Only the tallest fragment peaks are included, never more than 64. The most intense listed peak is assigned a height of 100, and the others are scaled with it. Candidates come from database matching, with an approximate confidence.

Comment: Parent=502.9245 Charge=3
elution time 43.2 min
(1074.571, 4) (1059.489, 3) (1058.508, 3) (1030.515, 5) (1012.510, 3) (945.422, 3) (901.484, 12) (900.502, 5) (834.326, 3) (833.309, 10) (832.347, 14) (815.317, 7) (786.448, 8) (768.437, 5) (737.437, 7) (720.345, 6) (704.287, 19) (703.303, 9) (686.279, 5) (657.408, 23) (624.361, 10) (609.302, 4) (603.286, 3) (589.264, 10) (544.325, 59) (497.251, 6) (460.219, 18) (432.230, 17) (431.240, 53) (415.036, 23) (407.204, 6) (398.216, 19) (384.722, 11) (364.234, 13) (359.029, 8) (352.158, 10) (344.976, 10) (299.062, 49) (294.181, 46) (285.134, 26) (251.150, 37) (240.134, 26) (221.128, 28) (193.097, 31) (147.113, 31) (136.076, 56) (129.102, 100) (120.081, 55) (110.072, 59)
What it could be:
* QKGYEDEILHFK	99%
Mods: none
Chemical formula: C69H103N17O21
Calculated monoisotopic mass: 1505.7514 Da
Backbone bonds with an ion: 8 of 11
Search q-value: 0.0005
Protein: DNA repair protein RAD50 (Rad50, P70388)
Location: 1078-1089
Species: Mus musculus
Neutral mass: 1505.752 Da
Order not shown by the fragments: Q1-Y4
Ion assignments: 129.102: y1-H2O, 110.072: imm(H), 544.325: y4, 136.076: imm(Y), 120.081: b2-H2O^2+, 431.240: y3, 294.181: y2, 251.150: internal LH, 147.113: y1, 240.134: b2-NH3, 285.134: internal HF, 657.408: y5, 704.287: b6-NH3, 398.216: internal LHF, 460.219: b4-NH3, 832.347: b7-H2O, 364.234: internal ILH, 901.484: y7, 384.722: y6-H2O^2+, 352.158: b6-H2O^2+, 589.264: b5-NH3, 703.303: b6-H2O, 786.448: y6, 497.251: precursor-NH3^3+, 1030.515: y8, 768.437: y6-H2O, 945.422: b8-H2O, 1058.508: b9-H2O, 1012.510: y8-H2O

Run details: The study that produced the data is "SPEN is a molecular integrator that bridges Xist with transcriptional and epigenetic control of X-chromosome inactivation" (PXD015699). Organism of origin: Mus musculus. Recorded for this sample: material: nuclear extract; extract: GFP-trap immunoprecipitate. The peptides result from digestion with trypsin. Instrument: Q Exactive HF-X; fragmentation: HCD.